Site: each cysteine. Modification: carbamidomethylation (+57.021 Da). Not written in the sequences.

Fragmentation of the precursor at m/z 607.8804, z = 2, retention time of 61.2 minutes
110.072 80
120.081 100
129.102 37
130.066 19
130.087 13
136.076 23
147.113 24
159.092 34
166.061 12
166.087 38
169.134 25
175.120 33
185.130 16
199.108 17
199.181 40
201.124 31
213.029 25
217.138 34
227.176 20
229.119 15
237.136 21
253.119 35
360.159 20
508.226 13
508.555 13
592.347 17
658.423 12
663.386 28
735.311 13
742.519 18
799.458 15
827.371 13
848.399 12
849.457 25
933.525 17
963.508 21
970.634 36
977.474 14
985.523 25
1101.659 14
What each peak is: y1-18 129.102; y1-17 130.087; y1 147.113; a2 217.138; b3 360.159; y6 742.519; y8 970.634
Assignment: IMDILIQLKK, probability 0.99
Calculated monoisotopic mass: 1213.7468 Da | Cleavages seen: 4 of 9 | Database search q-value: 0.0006 | Protein: Uncharacterized protein isoform X1 (LOC100330485, A0A8M9PY66)

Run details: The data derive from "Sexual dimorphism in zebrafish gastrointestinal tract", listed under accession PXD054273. Organism(s): Danio rerio. Experimental condition: material: gastrointestinal tract. Digestion of the proteins employed trypsin. The mass spectrometer used was Q Exactive HF, with HCD as the fragmentation method.